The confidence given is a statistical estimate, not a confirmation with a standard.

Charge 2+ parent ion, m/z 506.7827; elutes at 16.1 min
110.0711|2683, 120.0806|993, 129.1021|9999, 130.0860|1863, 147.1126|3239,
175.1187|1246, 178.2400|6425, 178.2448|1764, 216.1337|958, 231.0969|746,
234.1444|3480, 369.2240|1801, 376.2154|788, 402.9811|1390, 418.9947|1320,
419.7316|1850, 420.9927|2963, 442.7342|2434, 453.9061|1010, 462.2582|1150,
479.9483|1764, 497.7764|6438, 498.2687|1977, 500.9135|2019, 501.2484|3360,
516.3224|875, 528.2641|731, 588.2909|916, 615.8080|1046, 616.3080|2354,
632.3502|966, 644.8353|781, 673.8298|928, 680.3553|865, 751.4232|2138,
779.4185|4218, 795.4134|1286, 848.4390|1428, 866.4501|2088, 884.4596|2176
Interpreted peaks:
y1 +K 147.11
y2 +S 234.14
b5 632.35
b6 +F 779.42
b7 +S 866.45
y1-H2O 129.10
y1-NH3 130.09
y2-H2O 216.13
b7-H2O 848.44
a6 751.42
precursor-H2O^2+ 497.78
precursor-NH3^2+ 498.27
imm F 120.08
Proposed sequence: RFKEAFSK
Match probability: 90%
Modifications: none; Monoisotopic mass: 1011.5502 Da; Precursor mass error: +0.7 ppm; Explained intensity: 46%; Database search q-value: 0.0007; Protein match: Aquaporin-4 (AQP4, P55087); Protein positions: 261-268; Precursor neutral mass: 1011.551 Da

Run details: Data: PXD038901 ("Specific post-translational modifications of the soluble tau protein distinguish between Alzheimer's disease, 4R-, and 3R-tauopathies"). organism=Homo sapiens. Experimental condition: material: post mortem brain cortex. The digesting enzyme was trypsin. Mass spectrometer Orbitrap Fusion Lumos, fragmentation HCD.